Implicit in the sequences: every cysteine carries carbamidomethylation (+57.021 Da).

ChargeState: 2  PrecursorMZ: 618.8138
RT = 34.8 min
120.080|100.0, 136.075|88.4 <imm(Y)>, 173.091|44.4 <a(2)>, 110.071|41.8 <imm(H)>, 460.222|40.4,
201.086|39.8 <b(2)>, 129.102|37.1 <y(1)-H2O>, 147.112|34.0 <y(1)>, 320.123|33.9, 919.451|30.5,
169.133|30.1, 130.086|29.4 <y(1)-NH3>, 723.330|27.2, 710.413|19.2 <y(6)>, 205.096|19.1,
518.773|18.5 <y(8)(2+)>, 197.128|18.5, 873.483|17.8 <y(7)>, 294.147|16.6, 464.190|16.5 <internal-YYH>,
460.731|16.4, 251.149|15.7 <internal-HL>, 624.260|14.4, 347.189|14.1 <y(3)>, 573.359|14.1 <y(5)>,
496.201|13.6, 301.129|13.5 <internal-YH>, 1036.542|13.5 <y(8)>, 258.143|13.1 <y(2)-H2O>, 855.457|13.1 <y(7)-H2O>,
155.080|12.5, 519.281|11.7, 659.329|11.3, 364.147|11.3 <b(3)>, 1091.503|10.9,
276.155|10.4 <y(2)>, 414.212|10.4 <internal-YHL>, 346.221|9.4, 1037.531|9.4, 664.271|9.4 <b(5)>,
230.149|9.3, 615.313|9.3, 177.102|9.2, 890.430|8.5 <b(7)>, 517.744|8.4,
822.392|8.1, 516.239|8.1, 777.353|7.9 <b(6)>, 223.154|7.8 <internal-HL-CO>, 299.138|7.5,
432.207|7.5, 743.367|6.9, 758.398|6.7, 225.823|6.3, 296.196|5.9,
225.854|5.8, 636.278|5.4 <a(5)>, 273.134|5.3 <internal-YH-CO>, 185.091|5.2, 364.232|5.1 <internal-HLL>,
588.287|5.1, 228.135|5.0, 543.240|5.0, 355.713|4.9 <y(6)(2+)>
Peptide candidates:
* AEYYHLLAEK: high, 99%
Modified residues: none; Elemental formula: C58H85N13O17; Mass error: -4.5 ppm; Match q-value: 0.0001; Neutral mass: 1235.613 Da
Probably co-isolated: FGDPVVQSDM[Oxidation]K/2 at m/z 619.79, with 205.096 b(2); 294.147 y(2); 320.123 b(3); 615.313 b(6); 624.260 y(5); 723.330 y(6); 743.367 b(7); 919.451 y(8); 1091.503 y(10)

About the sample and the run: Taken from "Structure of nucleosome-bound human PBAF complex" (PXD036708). Species sampled: Homo sapiens. Structural study of the recombinant 13-subunit human PBAF chromatin remodeling complex bound to an in vitro acetylated nucleosome in the ADP-BeF3 state. Cross-linking mass spectrometry of the PBAF-nucleosome complex supported cryo-EM model building; the three runs are repeat injections of one cross-linked sample. Sample conditions: strain: Expi293F; material: purified recombinant PBAF complex bound to acetylated nucleosome; treatment: DSS cross-linking with ADP-BeF3. The sample was digested using trypsin. The instrument was Q Exactive, and the fragmentation method was HCD.